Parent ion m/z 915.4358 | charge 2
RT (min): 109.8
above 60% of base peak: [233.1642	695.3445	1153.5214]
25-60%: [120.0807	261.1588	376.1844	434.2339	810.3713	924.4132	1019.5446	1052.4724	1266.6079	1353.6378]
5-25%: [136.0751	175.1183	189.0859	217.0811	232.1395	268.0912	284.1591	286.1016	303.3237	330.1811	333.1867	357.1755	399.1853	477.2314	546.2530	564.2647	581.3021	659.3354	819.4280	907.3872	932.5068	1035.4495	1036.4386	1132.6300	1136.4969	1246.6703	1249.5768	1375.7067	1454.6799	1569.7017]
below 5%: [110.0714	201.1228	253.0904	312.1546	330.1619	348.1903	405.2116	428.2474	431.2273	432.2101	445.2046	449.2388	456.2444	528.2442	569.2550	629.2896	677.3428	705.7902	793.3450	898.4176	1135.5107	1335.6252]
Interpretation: FLDTSLTQDNNFTTGR
Match confidence: 0.50
Not ruled out: FLDTSLTQNDNFTTGR, 0.50
These differ by one swap of neighbours.
Neutral mass: 1828.857 Da
Peak annotations, assuming the first:
175.1183 y1 +R
232.1395 y2 +G
333.1867 y3 +T
434.2339 y4 +T
581.3021 y5 +F
695.3445 y6 +N
924.4132 y8 +DN
1052.4724 y9 +Q
1153.5214 y10 +T
1266.6079 y11 +L
1353.6378 y12 +S
1454.6799 y13 +T
1569.7017 y14 +D
261.1588 b2 +FL
376.1844 b3 +D
477.2314 b4 +T
564.2647 b5 +S
677.3428 b6 +L
907.3872 y8-NH3
1035.4495 y9-NH3
1136.4969 y10-NH3
1335.6252 y12-H2O
546.2530 b5-H2O
659.3354 b6-H2O
233.1642 a2
348.1903 a3
449.2388 a4
189.0859 int. TS
201.1228 int. SL
217.0811 int. DT
312.1546 int. LDT-H2O
330.1619 int. LDT
120.0807 immonium F

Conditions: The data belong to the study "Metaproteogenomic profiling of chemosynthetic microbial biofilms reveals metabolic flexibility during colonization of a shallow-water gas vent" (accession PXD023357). Sample details: organism: microbial mat metagenome (Epsilon- and Gammaproteobacteria); material: filamentous microbial biofilm; setting: shallow-water marine gas vent, about 3 m depth; extract: total protein, Laemmli buffer and urea, in-gel trypsin digest; method: label-free nanoLC-MS/MS, C18, Q Exactive HF, data-dependent acquisition. The proteins had been digested by trypsin.